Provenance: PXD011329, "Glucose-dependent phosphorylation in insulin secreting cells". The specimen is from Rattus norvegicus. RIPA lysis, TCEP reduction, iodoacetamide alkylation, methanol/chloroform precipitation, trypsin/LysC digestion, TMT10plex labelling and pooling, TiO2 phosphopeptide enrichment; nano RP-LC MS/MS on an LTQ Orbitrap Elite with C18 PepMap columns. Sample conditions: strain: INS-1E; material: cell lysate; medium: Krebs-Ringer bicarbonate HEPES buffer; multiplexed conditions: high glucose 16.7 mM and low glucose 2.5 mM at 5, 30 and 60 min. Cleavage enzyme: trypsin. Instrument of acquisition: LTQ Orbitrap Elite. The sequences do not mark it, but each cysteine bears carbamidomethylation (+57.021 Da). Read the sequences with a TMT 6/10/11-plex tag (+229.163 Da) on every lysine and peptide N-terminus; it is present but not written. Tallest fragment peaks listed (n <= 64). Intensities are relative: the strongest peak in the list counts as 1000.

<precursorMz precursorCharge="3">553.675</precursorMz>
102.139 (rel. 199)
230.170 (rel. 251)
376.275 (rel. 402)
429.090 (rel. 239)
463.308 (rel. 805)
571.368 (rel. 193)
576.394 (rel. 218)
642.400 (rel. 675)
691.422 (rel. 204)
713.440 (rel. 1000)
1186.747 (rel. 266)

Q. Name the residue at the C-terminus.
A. K (lysine).

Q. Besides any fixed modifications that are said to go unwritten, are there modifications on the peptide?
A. No, there is none to report.

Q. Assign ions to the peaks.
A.
- y1 +K, 376.275
- y2 +S, 463.308
- y3 +L, 576.394
- y4 +D, 691.422
- b3 +DIL, 571.368
- b4 +A, 642.400
- b5 +A, 713.440
- intact tag, 230.170

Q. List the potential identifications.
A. DILAAIAADLSK
Confidence in the match: 99%
Not ruled out: none